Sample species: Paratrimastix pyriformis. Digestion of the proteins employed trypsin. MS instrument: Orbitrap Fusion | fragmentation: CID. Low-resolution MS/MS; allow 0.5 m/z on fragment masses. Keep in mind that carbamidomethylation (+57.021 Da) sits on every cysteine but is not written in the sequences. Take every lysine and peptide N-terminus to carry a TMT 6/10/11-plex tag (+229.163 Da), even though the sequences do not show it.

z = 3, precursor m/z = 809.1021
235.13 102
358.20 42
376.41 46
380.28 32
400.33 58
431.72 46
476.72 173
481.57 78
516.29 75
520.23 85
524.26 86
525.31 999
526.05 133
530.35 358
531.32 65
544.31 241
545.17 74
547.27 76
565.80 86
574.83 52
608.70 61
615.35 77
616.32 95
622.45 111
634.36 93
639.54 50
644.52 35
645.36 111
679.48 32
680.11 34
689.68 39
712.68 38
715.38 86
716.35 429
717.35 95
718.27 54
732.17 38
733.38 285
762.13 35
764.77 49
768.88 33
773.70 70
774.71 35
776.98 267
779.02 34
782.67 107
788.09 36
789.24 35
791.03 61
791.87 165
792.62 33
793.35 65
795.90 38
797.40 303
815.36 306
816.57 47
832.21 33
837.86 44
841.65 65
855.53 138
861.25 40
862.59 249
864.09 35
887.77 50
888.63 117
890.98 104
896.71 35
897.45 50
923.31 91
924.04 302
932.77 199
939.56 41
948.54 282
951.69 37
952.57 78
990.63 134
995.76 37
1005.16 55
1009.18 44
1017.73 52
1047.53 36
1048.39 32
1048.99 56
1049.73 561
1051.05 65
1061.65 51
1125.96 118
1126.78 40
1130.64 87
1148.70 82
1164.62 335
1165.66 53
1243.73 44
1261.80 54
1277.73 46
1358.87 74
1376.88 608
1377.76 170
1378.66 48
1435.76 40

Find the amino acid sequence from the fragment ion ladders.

For precursor m/z 809.1021 and charge 3+: neutral mass 2424.284 Da.

In the y series, reading runs from the C-terminus and begins at water plus a proton (19.018):
y ion 530.35: +511.33 = a gap (residues unknown)
y ion 645.36: +115.01 = D
y ion 716.35: +70.99 = A
y ion 815.36: +99.01 = V
y ion 952.57: +137.21 = H
y ion 1049.73: +97.16 = P
y ion 1164.62: +114.89 = D
y ion 1277.73: +113.11 = L/I
y ion 1435.76: +158.03 = a mass that would fit A + S, or G + T
Last y ion to MH+: 989.53 = a gap (residues unknown)

b series (read from the N-terminus; start 1.007, a proton):
b ion 547.27: +546.26 = a mass that would fit M + W, after taking off the terminal +229.16
b ion 634.36: +87.09 = S
b ion 733.38: +99.02 = V
b ion 862.59: +129.21 = E
b ion 990.63: +128.04 = Q
b ion 1047.53: +56.90 = G
b ion 1148.70: +101.17 = T
b ion 1261.80: +113.10 = L/I
b ion 1376.88: +115.08 = D

That gives [546.26]SVEQGTLDPHVAD[511.33]; these steps do not settle the rest. L is written for L/I.

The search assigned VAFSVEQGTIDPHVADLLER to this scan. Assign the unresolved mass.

(+229.16)-VAF weighs 546.337, for the gap of 546.26.
LLER weighs 511.312, for the gap of 511.33.
Its calculated mass is 2424.285 Da, and the precursor gives 2424.284.

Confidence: confident
Assigned peaks:
y8^2+	476.72
b8^2+	524.26
y9^2+	525.31
y4	530.35
y4 13C	531.32
b3	547.27
b4-H2O	616.32
b10-H2O^2+	622.45
b4	634.36
y11^2+	639.54
y5	645.36
b5-H2O	715.38
y6	716.35
y6 13C	717.35
b5	733.38
y14^2+	782.67
y7	815.36
b14^2+	855.53
b6	862.59
b15^2+	890.98
y16^2+	896.71
b16^2+	948.54
y8	952.57
b7	990.63
b8	1047.53
y9	1049.73
b18^2+	1061.65
b19^2+	1125.96
b9-H2O	1130.64
b9	1148.70
y10	1164.62
y10 13C	1165.66
b10-H2O	1243.73
b10	1261.80
y11	1277.73
b11	1376.88
b11 13C	1377.76
y13	1435.76